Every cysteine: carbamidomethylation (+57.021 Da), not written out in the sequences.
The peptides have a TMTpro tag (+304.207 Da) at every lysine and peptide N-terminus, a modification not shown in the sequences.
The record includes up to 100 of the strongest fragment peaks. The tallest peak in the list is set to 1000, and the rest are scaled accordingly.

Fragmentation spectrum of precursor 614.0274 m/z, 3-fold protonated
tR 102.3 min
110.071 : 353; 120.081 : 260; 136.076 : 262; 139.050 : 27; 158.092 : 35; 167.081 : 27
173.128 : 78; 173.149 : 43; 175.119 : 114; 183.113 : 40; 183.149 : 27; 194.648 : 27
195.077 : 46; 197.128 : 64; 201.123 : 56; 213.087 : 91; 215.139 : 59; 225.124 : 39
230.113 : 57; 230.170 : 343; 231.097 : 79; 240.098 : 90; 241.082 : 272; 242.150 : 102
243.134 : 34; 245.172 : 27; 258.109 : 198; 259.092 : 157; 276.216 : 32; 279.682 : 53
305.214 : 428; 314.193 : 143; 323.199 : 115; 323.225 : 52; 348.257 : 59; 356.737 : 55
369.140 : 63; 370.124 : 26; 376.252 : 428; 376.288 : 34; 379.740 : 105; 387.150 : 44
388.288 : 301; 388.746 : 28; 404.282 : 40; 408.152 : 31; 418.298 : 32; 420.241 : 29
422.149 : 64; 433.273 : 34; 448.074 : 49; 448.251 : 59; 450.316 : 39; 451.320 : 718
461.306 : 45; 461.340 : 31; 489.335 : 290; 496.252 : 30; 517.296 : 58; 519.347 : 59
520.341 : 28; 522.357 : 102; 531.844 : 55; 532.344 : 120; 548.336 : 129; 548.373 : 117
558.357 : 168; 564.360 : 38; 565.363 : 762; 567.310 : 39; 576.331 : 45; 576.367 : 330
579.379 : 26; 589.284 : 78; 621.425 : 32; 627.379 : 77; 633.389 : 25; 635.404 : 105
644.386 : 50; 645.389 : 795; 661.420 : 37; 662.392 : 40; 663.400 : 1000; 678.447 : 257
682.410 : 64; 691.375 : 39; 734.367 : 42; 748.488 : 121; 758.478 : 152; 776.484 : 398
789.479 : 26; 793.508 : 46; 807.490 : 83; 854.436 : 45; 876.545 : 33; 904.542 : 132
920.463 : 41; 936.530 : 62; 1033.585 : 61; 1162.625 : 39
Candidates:
1) ALSSLQEELNK - 0.99
Modifications: only the fixed ones | Chemical formula: C68[13C]14H140N16[15N]4O26 | Explained intensity: 65% | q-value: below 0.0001
Assignments:
663.40 → b4
645.39 → b4-H2O
565.36 → y2
451.32 → y1
305.21 → tag ion
376.25 → b1
776.48 → b5
576.37 → b3
489.34 → b2
241.08 → int. EE-H2O
678.45 → y3
258.11 → int. QE
558.36 → b3-H2O
259.09 → int. EE
758.48 → b5-H2O
904.54 → b6
548.34 → y2-NH3
748.49 → a5
548.37 → a3
635.40 → a4
242.15 → int. LQ
240.10 → int. QE-H2O
807.49 → y4
231.10 → int. EE-CO
173.13 → int. LS-CO
369.14 → int. QEE-H2O
936.53 → y5
1033.59 → b7
348.26 → a1
215.14 → int. EL-CO
230.11 → int. QE-CO
201.12 → int. LS
387.15 → int. QEE
183.11 → int. LS-H2O
1162.63 → b8
225.12 → int. EL-H2O
661.42 → y3-NH3
243.13 → int. EL
876.55 → a6
461.34 → a2
789.48 → y4-H2O

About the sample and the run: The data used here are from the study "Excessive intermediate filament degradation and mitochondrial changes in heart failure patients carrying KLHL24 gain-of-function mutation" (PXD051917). Species sampled: Homo sapiens. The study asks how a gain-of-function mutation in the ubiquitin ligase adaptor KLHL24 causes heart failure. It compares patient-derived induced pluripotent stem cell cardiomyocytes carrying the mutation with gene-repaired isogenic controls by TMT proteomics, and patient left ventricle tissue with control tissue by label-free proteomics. Proteolysis: trypsin. Fragmentation: HCD; instrument: Orbitrap Exploris 480.